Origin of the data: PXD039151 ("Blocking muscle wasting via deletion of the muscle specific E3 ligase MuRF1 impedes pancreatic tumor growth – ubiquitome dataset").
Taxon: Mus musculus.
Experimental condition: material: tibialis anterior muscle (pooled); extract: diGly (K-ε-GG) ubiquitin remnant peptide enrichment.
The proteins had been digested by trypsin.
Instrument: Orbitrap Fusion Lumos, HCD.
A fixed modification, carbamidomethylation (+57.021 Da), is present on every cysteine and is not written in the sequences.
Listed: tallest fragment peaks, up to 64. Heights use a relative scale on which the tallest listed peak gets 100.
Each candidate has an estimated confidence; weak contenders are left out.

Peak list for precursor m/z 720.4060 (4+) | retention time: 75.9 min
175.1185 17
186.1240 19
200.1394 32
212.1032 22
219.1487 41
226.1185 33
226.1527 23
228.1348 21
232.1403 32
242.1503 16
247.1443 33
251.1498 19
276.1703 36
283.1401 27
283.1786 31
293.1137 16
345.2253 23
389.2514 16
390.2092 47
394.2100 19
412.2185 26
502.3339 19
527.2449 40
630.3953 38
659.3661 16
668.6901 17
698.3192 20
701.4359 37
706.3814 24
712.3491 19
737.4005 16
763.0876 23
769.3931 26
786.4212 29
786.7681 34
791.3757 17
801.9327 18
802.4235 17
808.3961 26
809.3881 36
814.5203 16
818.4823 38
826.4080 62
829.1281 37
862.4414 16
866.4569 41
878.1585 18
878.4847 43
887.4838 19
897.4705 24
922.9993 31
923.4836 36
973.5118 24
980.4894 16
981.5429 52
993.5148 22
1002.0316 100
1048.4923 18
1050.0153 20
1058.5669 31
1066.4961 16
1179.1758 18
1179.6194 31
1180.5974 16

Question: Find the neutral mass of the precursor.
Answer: Computed: 2877.595 Da. Method: (m/z − 1.00728) × 4.

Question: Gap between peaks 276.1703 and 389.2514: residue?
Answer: The residue mass of leucine or isoleucine (L/I) is 113.0841, which matches the gap of 113.0811.

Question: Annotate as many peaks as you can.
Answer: y1 +R 175.1185, y2 +T 276.1703, y3 +I 389.2514, y4 +L 502.3339, y5 +Q 630.3953, y6 +A 701.4359, y7 +L 814.5203, y12++ 737.4005, y13++ +E 801.9327, y14++ +E 866.4569, y15++ +L 922.9993, y16++ +T 973.5118, y17++ +G 1002.0316, y18++ +L 1058.5669, y21+++ +AGL 786.4212, y22+++ +K 829.1281, y23+++ +F 878.1585, b2 +VF 247.1443, b3 +F 394.2100, y3-H2O++ 186.1240, y17-NH3++ 993.5148, b21-NH3++ 1180.5974, a2 219.1487, internal-AGL 242.1503

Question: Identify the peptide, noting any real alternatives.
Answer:
1) VFFKAGLLGTLEEMRDEKLAQLITR [90%]

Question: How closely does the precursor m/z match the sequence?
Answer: The calculated m/z equals 720.4019; accordingly, the error equals +5.6 ppm.

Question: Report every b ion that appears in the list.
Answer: b2 and b3.